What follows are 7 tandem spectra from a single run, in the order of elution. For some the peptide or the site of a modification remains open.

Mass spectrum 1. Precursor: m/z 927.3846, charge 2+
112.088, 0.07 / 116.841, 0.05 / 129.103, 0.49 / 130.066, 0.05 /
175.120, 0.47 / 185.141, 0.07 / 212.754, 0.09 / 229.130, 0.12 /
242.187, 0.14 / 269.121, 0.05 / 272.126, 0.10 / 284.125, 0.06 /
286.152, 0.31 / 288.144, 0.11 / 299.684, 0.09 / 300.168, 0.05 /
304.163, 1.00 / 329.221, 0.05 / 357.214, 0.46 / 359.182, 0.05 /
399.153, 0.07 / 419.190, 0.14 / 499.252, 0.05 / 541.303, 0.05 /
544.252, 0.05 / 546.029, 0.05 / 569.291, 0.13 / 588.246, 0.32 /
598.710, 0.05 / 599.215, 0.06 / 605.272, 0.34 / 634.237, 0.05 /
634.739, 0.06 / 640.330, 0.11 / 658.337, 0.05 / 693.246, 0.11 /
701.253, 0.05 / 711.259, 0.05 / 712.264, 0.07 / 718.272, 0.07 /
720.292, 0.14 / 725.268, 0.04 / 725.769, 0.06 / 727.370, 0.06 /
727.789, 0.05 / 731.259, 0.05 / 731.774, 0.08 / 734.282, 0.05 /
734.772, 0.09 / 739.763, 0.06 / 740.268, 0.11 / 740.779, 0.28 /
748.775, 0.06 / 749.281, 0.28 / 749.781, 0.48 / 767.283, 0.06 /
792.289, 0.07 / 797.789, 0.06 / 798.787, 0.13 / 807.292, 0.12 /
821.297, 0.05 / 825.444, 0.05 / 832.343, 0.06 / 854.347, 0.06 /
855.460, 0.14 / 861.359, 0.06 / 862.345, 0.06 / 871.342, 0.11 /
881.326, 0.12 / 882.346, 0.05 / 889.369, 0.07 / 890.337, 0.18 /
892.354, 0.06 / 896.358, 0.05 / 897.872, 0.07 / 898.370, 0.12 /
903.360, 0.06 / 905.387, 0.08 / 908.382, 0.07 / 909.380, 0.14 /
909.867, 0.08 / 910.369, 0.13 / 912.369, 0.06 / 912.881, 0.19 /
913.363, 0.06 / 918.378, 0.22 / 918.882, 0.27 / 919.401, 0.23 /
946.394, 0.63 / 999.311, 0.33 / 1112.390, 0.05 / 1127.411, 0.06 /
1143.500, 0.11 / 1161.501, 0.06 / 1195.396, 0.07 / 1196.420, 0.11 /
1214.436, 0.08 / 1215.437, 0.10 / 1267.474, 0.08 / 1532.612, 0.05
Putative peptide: IKDPDASKPEDWDER and an iron(III) ion in place of three protons (+52.911 Da), position not fixed by the fragments (0.90)
Identified fragments: R-NH3 immonium at 112.088, y1 at 175.120, b2 at 242.187, int. PDA at 284.125, y2-H2O at 286.152, y2 at 304.163, a3 at 329.221, b3 at 357.214, int. DPDA at 399.153, y3 at 419.190, int. PDASK at 499.252, a5 at 541.303, b5 at 569.291, y4-NH3 at 588.246, y9-H2O 2+ at 598.710, y9-NH3 2+ at 599.215, y4 at 605.272, y10-H2O 2+ at 634.237, y10-H2O 2+ isotope at 634.739, b6 at 640.330, y5 at 720.292, b7 at 727.370, y12-H2O 2+ at 740.268, y12 2+ at 749.281, y12 2+ isotope at 749.781, b13-NH3 2+ at 767.283, y13-H2O 2+ at 797.789, b8 at 855.460, precursor-H2O 2+ at 918.378, precursor-NH3 2+ at 918.882, y7 at 999.311, y8 at 1127.411, y9-H2O at 1196.420, y9 at 1214.436, y9 isotope at 1215.437, y10-H2O at 1267.474, b13-H2O at 1532.612

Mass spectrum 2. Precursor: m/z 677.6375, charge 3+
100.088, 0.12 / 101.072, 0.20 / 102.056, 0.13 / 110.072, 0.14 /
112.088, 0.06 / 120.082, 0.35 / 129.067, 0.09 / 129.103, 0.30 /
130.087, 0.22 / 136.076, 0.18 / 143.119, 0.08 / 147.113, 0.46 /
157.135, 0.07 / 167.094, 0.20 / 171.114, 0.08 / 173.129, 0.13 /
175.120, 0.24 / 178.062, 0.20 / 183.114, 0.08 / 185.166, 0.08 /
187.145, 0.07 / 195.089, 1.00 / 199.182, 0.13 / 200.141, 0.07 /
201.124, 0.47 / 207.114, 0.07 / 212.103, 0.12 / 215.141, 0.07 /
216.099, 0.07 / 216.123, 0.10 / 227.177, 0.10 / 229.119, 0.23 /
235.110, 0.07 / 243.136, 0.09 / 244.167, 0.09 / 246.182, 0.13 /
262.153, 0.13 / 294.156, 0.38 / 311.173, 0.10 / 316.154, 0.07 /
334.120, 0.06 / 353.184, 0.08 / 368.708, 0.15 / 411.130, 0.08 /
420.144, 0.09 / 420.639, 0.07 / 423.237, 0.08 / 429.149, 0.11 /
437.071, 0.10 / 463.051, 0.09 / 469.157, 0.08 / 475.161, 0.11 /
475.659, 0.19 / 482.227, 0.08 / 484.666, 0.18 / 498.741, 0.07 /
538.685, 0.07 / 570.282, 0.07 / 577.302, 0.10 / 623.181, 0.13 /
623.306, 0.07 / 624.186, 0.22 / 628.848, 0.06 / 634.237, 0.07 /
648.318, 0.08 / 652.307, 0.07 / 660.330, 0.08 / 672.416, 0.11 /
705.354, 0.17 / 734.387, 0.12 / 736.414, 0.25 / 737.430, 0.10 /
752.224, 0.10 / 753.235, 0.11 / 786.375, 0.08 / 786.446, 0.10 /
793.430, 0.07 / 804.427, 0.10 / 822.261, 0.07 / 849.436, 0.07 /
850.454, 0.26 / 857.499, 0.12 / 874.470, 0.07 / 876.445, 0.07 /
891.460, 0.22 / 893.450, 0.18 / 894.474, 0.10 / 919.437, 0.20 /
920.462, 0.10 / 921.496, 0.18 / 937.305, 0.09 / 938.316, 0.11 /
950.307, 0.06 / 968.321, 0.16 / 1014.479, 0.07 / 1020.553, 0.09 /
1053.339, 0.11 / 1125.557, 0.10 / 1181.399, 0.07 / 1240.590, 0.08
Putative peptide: GHVFEESQVAGTPM(ox)FVVK with an iron(III) ion in place of three protons (+52.911 Da); the site is not settled (0.90)
Identified fragments: Q immonium at 101.072, E immonium at 102.056, H immonium at 110.072, F immonium at 120.082, y1-H2O at 129.103, y1-NH3 at 130.087, y1 at 147.113, a2 at 167.094, y3 2+ at 173.129, b2 at 195.089, y2 at 246.182, b3 at 294.156, y6 2+ at 368.708, b7-H2O 2+ at 411.130, b8-H2O 2+ at 475.161, b5 at 623.181, y6 at 736.414, b6 at 752.224, y8 at 894.474

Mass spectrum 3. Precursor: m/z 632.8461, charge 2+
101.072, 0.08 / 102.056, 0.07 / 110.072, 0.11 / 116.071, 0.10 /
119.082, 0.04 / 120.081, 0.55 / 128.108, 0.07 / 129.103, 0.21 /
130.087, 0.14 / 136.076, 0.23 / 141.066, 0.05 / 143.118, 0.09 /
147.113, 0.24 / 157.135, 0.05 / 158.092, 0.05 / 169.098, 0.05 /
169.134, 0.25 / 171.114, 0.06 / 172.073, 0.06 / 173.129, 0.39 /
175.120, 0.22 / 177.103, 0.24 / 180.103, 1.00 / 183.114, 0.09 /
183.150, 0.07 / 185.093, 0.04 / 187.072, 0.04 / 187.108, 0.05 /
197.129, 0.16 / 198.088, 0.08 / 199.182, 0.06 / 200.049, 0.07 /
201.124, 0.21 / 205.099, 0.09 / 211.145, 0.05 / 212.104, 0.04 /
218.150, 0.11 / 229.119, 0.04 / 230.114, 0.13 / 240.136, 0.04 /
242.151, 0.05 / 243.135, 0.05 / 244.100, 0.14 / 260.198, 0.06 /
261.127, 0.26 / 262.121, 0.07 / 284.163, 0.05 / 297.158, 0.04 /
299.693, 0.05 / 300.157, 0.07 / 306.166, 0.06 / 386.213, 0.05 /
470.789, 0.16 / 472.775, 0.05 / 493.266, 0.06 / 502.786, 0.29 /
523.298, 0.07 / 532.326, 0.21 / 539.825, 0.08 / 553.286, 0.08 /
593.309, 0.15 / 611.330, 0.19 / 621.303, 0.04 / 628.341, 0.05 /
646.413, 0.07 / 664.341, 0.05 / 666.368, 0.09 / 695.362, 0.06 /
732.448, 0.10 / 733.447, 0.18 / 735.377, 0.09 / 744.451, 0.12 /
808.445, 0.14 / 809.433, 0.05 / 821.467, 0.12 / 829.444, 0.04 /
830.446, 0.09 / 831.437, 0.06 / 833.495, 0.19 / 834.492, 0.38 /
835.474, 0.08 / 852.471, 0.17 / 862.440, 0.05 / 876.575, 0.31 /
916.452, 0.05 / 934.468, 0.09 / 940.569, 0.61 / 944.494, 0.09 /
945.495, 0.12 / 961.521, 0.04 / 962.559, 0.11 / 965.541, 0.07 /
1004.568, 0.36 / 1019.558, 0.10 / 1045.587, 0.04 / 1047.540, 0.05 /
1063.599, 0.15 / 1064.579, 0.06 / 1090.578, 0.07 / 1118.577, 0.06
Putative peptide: LM(ox)PVIM(diox)IIMR (0.40)
Identified fragments: y1-NH3 at 158.092, y1 at 175.120, b2-CH4SO at 197.129, b2 at 261.127, y8 2+ at 502.786, y4 at 532.326, y5 at 695.362, y6 at 808.445, y8 at 1004.568, b9 at 1090.578

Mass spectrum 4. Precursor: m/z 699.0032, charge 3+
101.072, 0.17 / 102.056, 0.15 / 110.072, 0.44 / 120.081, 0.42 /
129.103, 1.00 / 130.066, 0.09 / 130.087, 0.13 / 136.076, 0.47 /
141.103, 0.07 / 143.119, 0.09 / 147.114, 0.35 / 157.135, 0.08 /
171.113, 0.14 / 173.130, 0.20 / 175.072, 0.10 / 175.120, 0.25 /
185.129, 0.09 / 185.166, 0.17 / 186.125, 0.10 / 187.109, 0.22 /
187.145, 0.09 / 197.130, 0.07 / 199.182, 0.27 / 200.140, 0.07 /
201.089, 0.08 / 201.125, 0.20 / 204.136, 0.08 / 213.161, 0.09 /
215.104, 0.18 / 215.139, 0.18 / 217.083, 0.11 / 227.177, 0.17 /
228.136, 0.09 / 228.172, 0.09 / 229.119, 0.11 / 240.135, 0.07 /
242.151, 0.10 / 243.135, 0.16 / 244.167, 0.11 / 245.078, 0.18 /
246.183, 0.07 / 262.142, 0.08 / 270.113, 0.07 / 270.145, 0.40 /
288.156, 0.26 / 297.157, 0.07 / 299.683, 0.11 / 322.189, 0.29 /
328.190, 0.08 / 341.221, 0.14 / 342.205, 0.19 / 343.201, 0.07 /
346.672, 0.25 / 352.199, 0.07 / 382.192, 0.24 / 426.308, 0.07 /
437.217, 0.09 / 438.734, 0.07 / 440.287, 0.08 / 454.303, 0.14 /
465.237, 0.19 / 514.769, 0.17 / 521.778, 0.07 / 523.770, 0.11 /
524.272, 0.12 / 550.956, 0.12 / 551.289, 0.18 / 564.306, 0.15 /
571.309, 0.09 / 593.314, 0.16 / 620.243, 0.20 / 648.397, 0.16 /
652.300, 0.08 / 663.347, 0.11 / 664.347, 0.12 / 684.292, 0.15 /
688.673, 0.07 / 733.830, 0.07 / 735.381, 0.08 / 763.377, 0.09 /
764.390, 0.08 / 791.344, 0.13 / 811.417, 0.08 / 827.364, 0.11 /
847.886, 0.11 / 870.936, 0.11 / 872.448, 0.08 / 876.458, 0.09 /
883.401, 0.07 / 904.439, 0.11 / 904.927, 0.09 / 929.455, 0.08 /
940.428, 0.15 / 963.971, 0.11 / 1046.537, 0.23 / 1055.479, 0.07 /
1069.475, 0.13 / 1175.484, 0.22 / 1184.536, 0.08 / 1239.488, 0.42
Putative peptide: SSILLDVKPW(diox)DDETDMAK (0.20); else SSILLDVKPWDDETDM(diox)AK (0.15)
Identified fragments under the best match: E immonium at 102.056, y1-H2O at 129.103, y1-NH3 at 130.087, y1 at 147.114, b2 at 175.072, y2-H2O at 200.140, y2-NH3 at 201.125, b3-H2O at 270.145, b3 at 288.156, y10 2+ at 620.243, y11 2+ at 684.292, y12 2+ at 733.830, y13 2+ at 791.344, y14 2+ at 847.886, y10 at 1239.488

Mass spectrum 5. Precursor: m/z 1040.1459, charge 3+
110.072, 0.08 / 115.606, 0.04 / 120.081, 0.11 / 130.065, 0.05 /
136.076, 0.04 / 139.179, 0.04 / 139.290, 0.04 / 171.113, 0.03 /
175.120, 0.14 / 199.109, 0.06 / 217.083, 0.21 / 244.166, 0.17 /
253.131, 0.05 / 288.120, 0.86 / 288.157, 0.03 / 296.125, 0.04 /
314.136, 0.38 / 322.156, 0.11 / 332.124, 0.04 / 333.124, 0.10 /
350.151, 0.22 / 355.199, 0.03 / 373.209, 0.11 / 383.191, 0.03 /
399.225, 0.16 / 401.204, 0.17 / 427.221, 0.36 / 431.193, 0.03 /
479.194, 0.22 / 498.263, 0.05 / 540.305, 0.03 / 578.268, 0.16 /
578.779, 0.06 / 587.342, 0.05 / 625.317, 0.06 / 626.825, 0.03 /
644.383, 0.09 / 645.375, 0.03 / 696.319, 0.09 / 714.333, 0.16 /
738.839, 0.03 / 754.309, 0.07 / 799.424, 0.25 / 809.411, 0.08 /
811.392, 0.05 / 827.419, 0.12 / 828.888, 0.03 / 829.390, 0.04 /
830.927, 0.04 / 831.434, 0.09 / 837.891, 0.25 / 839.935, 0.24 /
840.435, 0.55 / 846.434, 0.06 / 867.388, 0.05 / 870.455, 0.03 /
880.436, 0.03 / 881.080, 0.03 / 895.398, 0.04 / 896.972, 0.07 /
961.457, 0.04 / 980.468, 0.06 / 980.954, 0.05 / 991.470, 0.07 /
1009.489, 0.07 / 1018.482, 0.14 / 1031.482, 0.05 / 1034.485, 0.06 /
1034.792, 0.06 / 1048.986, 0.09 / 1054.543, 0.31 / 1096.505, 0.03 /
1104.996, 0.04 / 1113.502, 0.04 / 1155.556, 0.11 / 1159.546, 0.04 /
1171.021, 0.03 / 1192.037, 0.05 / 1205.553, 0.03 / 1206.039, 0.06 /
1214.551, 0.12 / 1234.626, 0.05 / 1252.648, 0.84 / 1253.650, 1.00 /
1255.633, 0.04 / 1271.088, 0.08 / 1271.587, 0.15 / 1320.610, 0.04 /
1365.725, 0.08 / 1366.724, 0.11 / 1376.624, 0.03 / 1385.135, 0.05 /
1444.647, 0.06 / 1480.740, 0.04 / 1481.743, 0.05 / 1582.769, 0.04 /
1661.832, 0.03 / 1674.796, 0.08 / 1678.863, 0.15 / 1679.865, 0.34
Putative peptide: FW(ox)EVISDEHGIDPTGTYHGDSDLQLDR (0.75)
Identified fragments: H immonium at 110.072, F immonium at 120.081, Y immonium at 136.076, y1 at 175.120, int. DPT-H2O at 296.125, int. DPT at 314.136, a2 at 322.156, b2 at 350.151, int. GIDP at 383.191, int. IDPT at 427.221, int. W(ox)EV at 431.193, b3 at 479.194, b4 at 578.268, y5 at 644.383, y13 2+ at 738.839, y15-H2O 2+ at 828.888, y7-NH3 at 829.390, y15 2+ at 837.891, y7 at 846.434, y16 2+ at 895.398, y8 at 961.457, y18 2+ at 980.468, y9 at 1018.482, y19 2+ at 1048.986, y20-NH3 2+ at 1104.996, y20 2+ at 1113.502, y10 at 1155.556, y21 2+ at 1171.021, y22-H2O 2+ at 1205.553, y22-NH3 2+ at 1206.039, y22 2+ at 1214.551, y23 2+ at 1271.088, y23 2+ isotope at 1271.587, y24 2+ at 1320.610, y25-NH3 2+ at 1376.624, y25 2+ at 1385.135, b12 at 1444.647, y15 at 1674.796

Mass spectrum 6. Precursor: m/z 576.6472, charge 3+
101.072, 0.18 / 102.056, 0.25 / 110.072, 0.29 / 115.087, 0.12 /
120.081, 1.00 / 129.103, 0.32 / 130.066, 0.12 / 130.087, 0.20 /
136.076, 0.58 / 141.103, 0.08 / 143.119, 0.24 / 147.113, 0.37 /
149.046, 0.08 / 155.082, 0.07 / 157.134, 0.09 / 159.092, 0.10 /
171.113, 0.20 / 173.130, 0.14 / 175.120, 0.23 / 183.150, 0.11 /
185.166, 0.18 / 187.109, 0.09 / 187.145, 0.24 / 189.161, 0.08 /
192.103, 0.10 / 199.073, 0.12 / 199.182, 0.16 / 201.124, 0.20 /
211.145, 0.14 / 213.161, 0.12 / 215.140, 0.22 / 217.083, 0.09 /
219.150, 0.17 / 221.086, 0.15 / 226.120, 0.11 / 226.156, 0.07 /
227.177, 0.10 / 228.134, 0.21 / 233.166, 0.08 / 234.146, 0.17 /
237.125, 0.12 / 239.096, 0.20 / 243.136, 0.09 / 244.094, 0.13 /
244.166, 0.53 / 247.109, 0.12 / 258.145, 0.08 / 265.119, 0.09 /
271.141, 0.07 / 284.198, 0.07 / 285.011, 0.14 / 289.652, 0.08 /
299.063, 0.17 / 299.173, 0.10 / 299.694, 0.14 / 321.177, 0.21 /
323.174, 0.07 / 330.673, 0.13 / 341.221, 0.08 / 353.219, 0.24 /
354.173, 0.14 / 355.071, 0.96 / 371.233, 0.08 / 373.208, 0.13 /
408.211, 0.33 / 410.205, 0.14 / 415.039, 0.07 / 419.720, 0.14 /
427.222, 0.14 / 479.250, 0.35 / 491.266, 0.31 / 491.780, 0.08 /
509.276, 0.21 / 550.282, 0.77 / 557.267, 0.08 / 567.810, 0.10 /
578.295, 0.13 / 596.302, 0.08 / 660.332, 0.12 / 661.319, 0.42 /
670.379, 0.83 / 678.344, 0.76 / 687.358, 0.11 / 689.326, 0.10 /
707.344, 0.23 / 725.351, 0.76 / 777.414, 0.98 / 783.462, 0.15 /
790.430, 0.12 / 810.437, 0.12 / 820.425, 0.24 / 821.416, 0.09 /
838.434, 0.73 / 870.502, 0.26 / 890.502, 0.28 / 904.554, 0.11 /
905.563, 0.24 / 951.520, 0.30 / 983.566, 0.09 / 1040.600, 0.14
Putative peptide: PAGPSVSELIVQAASSSK (0.99)
Molecular formula: C74H126N20O27
Monoisotopic mass: 1726.9101 Da
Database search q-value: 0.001
Stretches of unproven order: P1-G3
Identified fragments: Q immonium at 101.072, E immonium at 102.056, y1-H2O at 129.103, y1-NH3 at 130.087, a2 at 141.103, y1 at 147.113, b3 at 226.120, y2 at 234.146, int. QAA at 271.141, int. VQA at 299.173, y3 at 321.177, b4 at 323.174, y7-H2O 2+ at 330.673, int. IVQ at 341.221, y4 at 408.211, b5 at 410.205, y5 at 479.250, b6-H2O at 491.266, b6 at 509.276, y6 at 550.282, b7-H2O at 578.295, b7 at 596.302, y7-H2O at 660.332, y7-NH3 at 661.319, y7 at 678.344, b8-H2O at 707.344, b8 at 725.351, y8 at 777.414, a9 at 810.437, b9-H2O at 820.425, b9 at 838.434, y9 at 890.502, b10 at 951.520

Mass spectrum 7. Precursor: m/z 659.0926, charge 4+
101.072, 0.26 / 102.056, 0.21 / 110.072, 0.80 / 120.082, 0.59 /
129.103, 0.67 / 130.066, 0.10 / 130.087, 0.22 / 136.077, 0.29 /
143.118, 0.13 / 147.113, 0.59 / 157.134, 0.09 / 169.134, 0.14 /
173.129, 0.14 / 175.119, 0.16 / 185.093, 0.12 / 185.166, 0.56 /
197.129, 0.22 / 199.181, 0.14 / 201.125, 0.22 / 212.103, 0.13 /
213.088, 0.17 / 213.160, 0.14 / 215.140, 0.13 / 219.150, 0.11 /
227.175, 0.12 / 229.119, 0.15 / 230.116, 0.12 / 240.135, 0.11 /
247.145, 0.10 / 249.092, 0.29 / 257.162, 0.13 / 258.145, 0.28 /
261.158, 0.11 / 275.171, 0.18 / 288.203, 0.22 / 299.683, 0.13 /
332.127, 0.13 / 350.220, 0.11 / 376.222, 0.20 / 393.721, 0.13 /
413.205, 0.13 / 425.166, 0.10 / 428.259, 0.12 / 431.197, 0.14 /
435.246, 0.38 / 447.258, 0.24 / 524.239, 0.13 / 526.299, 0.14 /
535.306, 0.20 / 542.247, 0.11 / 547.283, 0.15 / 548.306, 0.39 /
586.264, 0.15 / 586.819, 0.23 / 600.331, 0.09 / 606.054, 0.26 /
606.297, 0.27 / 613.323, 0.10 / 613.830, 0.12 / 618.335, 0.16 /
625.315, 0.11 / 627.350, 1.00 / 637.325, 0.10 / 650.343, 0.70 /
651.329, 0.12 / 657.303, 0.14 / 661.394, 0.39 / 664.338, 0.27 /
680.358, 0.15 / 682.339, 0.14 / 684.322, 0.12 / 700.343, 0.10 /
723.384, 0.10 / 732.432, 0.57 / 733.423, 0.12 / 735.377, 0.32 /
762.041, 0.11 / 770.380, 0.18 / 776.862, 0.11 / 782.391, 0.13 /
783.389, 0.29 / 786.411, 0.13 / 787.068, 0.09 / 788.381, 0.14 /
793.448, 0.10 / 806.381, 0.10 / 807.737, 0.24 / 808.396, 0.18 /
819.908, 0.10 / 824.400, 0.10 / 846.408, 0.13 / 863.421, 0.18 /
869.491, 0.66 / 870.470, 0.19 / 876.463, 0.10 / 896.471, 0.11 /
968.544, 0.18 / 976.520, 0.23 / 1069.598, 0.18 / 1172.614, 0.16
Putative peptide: VIHDNFGIVEGLM(ox)TTVHAITATQK + a sodium ion in place of a proton (+21.982 Da) (site open) (0.90)
Identified fragments: Q immonium at 101.072, H immonium at 110.072, F immonium at 120.082, y1-H2O at 129.103, y1-NH3 at 130.087, y1 at 147.113, int. TV-CO at 173.129, a2 at 185.166, int. IT-H2O at 197.129, int. TV at 201.125, int. TQ-H2O at 212.103, b2 at 213.160, int. IT at 215.140, int. TQ at 230.116, int. M(ox)T at 249.092, y2-H2O at 257.162, y2-NH3 at 258.145, y2 at 275.171, b3 at 350.220, y3 at 376.222, y8 2+ at 435.246, y4 at 447.258, y10-H2O 2+ at 526.299, y10 2+ at 535.306, y5 at 548.306, y22 4+ at 606.054, y12-H2O 2+ at 650.343, y6 at 661.394, y7 at 732.432, y21 3+ at 762.041, b7 at 783.389, b22 3+ at 787.068, y22 3+ at 807.737, y15 2+ at 819.908, b15-H2O 2+ at 824.400, y8 at 869.491, b8 at 896.471, y9 at 968.544, y10 at 1069.598

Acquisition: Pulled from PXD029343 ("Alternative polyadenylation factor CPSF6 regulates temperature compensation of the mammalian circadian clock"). Sample organism: Homo sapiens. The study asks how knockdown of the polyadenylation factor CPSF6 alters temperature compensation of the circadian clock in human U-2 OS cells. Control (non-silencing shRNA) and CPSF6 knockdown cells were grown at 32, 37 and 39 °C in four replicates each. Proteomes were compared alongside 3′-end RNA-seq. Digestion: trypsin. MS/MS on Q Exactive HF, fragmentation by HCD.